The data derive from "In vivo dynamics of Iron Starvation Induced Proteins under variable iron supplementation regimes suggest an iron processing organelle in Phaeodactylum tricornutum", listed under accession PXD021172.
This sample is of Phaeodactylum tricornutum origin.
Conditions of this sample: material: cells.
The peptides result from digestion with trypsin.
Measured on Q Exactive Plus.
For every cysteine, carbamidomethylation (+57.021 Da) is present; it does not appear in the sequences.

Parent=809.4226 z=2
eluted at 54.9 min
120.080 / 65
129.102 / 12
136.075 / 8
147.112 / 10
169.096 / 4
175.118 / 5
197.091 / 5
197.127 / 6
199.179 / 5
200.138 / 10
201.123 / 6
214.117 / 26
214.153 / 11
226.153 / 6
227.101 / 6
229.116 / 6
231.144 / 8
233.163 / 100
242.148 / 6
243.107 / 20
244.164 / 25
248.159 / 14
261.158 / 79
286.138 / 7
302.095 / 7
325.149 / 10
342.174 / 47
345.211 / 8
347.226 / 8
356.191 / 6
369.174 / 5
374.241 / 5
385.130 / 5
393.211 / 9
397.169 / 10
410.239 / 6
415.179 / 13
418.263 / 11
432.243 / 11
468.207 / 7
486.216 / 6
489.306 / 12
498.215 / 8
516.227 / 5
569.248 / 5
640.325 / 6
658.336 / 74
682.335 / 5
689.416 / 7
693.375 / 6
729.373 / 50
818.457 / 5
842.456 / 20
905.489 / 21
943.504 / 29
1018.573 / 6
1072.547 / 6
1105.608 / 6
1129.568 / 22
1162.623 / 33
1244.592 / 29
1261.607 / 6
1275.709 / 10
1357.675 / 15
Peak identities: 147.112 [y1]; 244.164 [y2]; 345.211 [y3]; 432.243 [y4]; 658.336 [y6]; 729.373 [y7]; 842.456 [y8]; 943.504 [y9]; 1072.547 [y10]; 1129.568 [y11]; 1244.592 [y12]; 1357.675 [y13]; 261.158 [b2]; 374.241 [b3]; 129.102 [y1-H2O]; 226.153 [y2-H2O]; 640.325 [y6-H2O]; 233.163 [a2]; 169.096 [int(AP)]; 201.123 [int(LD-CO)]; 227.101 [int(PE)]; 229.116 [int(LD)]; 286.138 [int(LDG)]; 302.095 [int(DGE)]; 415.179 [int(LDGE)]; 120.080 [imm F]
Best candidate: FLLDGETIAPESTPK
Reliability: 99%
Modified residues: none; Molecular formula: C73H116N16O25; Calculated mass: 1616.8298 Da; Mass error: +0.6 ppm; Intensity explained: 61%; Bond coverage: 12 of 14; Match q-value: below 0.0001; Source protein: Ubiquitin-like domain-containing protein (PTTT1_LOCUS14110, A0A8J9S3P1); Precursor neutral mass: 1616.831 Da; Residues the ladder does not order: F1-L2, P10-E11
Likely co-fragmented peptide: VNQIGSISESIAAVTK, charge 2, m/z 808.95; its peaks: 214.117 [b2]; 248.159 [y2]; 342.174 [b3]; 347.226 [y3]; 418.263 [y4]; 689.416 [y7]; 818.457 [y8]; 905.489 [y9]; 1018.573 [y10]; 1105.608 [y11]; 1162.623 [y12]; 1275.709 [y13]